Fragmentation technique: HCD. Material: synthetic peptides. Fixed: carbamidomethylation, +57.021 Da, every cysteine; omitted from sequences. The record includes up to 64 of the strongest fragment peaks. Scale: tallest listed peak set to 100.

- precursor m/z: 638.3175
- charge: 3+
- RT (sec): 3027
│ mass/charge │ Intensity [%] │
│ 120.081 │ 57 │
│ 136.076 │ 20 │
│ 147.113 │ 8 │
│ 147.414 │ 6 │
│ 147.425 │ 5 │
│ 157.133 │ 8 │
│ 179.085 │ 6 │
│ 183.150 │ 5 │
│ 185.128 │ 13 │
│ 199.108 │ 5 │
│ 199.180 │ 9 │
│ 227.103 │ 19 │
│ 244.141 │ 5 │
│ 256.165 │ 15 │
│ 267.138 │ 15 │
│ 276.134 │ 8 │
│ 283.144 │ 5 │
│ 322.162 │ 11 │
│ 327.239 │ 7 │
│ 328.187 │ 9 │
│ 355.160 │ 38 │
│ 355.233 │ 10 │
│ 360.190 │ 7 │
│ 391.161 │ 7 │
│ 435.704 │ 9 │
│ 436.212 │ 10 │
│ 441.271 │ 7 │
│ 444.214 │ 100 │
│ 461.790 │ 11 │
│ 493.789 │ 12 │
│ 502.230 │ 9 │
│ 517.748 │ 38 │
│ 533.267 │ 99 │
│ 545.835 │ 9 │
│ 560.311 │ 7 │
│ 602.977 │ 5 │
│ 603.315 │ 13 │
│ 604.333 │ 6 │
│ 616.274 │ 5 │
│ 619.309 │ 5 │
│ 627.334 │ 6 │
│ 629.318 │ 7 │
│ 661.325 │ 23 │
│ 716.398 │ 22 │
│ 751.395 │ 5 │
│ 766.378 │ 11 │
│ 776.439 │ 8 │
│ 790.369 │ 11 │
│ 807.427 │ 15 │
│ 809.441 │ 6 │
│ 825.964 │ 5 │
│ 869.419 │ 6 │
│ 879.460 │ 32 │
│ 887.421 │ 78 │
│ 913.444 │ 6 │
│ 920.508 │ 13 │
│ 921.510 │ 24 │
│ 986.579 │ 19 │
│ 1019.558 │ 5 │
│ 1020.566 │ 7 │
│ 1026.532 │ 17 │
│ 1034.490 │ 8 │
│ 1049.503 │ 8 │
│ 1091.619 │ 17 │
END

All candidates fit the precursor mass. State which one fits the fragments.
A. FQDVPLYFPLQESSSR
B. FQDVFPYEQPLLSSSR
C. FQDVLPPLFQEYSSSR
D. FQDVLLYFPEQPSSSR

D, that is, FQDVLLYFPEQPSSSR.

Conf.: 99%
Fragment annotation: y8^2 444.214, y5 533.267, y8 887.421, immonium F 120.081, internal PEQ 355.160, y9^2 517.748, b7 879.460, y6 661.325, b6 716.398, immonium Y 136.076, internal PE 227.103, b8 1026.532, y5^2 267.138, b5 603.315, y6-18^2 322.162, y7 790.369, y4 436.212, internal DVL 328.187, y8-17^2 435.704, internal FPEQ 502.230, b2 276.134, y9 1034.490, b3 391.161, internal DVLL 441.271, y8-18 869.419, internal PE-28 199.108, y2-18 244.141